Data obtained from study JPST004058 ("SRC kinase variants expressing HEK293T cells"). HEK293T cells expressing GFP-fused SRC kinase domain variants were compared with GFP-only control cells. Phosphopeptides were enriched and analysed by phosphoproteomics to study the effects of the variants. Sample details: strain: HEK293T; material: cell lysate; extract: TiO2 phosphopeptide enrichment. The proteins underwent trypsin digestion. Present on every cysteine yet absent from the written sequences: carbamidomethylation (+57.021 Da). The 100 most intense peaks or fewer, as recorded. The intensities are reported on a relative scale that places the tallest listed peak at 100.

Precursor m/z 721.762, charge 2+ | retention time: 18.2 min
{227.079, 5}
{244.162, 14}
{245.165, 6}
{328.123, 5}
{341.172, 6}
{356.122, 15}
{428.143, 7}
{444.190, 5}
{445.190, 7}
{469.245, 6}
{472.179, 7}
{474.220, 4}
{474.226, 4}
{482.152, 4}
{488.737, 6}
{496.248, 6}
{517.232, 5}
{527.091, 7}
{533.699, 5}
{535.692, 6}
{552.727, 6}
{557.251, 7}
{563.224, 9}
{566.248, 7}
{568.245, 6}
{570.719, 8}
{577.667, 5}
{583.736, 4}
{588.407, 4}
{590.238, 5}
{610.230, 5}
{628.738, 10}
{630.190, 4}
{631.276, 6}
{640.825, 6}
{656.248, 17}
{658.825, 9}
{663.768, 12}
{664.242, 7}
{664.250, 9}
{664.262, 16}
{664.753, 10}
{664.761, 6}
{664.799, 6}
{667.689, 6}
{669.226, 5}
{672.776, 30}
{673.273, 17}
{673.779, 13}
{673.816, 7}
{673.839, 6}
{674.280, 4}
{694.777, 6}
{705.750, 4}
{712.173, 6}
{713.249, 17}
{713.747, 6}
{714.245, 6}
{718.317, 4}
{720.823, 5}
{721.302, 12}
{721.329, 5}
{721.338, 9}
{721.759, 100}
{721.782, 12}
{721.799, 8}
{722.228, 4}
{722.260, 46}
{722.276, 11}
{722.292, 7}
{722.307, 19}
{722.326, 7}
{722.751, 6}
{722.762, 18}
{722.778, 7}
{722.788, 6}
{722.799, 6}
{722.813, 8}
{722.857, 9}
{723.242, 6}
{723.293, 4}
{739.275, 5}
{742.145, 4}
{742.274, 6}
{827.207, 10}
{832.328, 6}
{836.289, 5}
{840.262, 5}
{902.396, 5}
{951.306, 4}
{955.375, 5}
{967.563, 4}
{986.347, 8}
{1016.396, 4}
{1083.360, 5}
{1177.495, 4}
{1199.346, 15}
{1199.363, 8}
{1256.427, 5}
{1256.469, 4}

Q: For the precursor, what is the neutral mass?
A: Evaluating 2 × (m/z − 1.00728) gives 1441.509 Da.

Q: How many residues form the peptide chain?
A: 12 residues.

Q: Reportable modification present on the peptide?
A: Yes, phosphorylation on S5.

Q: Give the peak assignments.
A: 244.16 = y2, 245.17 = y2 iso1, 444.19 = b4, 474.22 = y4, 535.69 = y9²⁺, 672.78 = parent-H3PO4²⁺, 673.27 = parent-H3PO4²⁺ iso1, 673.78 = parent-H3PO4²⁺ iso2, 674.28 = parent-H3PO4²⁺ iso3, 713.25 = parent-NH3²⁺, 713.75 = parent-NH3²⁺ iso1, 714.25 = parent-NH3²⁺ iso2, 721.76 = parent²⁺, 742.27 = b7-H3PO4, 832.33 = y7, 840.26 = b7, 951.31 = b8-H2O, 986.35 = b9-H3PO4, 1199.35 = b10, 1256.43 = y11

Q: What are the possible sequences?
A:
* WGEAS[Phospho]NDEDDPK | 99%